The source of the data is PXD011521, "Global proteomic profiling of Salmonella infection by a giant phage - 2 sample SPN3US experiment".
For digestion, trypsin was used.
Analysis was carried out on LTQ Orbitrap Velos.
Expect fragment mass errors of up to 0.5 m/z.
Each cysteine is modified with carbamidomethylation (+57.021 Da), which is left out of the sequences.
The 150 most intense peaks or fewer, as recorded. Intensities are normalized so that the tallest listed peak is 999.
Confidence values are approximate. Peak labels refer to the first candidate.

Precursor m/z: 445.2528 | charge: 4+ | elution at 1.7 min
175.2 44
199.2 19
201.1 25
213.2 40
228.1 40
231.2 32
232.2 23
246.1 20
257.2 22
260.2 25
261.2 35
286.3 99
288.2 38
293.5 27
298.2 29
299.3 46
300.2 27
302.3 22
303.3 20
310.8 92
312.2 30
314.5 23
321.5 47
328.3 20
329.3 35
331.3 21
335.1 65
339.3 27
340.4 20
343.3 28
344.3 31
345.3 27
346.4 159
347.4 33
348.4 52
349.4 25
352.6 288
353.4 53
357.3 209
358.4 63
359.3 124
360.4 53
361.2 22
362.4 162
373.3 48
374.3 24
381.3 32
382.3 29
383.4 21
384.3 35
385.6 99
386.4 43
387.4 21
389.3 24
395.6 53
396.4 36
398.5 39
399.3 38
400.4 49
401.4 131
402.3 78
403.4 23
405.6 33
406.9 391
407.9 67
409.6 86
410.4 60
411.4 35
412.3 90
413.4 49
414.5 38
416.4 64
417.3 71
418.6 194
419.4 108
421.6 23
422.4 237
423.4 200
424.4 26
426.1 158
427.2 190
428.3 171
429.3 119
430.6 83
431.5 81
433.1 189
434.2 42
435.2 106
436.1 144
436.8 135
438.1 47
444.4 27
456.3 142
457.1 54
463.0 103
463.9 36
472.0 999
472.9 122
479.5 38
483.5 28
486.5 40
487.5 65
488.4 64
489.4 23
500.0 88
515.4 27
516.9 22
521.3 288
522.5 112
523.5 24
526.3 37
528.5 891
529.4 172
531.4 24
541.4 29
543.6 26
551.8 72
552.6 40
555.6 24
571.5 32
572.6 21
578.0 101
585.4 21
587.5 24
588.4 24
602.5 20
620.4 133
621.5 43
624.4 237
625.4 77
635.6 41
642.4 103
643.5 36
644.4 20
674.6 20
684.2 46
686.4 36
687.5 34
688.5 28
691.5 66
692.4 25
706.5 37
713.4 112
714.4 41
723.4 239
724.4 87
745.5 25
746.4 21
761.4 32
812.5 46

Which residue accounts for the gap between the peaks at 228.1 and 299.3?
They sit 71.2 apart, and that matches alanine (A) (residue mass 71.0).

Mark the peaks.
175.2: y1 +R, 288.2: y2 +L, 472.0: y7++, 528.5: y8++ +L, 578.0: y9++ +V, 228.1: b2 +LN, 299.3: b3 +A, 412.3: b4 +L, 624.4: b6 +PD, 723.4: b7 +V, 362.4: b7++, 521.3: y4-NH3, 522.5: y4-NH3 M+1, 625.4: b6 M+1, 724.4: b7 M+1

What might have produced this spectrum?
LNALPDVLEQFIHLR - secure